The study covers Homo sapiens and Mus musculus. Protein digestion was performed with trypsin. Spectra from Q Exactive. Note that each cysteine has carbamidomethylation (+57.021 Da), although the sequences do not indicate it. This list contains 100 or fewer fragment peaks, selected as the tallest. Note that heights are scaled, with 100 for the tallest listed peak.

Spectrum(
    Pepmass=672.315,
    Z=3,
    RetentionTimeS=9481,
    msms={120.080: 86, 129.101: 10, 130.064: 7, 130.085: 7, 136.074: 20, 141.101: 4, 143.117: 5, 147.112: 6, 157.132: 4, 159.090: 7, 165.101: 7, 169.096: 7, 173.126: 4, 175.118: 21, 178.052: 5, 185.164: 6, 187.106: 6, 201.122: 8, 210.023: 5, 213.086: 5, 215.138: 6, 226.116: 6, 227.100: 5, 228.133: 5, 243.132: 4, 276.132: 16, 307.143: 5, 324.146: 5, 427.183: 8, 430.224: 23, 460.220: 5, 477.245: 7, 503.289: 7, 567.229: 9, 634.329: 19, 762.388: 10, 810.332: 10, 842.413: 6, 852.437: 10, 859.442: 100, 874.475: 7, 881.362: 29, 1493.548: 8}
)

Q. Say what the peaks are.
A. 175.12 is y1 +R, 503.29 is y4 +QSL, 634.33 is y5 +M, 762.39 is y6 +Q, 859.44 is y7 +P, 430.22 is y7 2+, 324.15 is b2 +HW, 567.23 is b4 +NE, 810.33 is b6 +WG, 881.36 is b7 +A, 842.41 is y7-NH3, 173.13 is int. SL-CO, 201.12 is int. SL, 226.12 is int. QP, 276.13 is int. FQ, 460.22 is int. MQSL, 120.08 is F immonium, 159.09 is W immonium

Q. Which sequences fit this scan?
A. HWNEWGAFQPQMQSLR
Confidence: 0.99

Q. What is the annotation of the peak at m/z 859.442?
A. The peak at m/z 859.442 belongs to y7, i.e. the last 7 residues (PQMQSLR), charge 1+.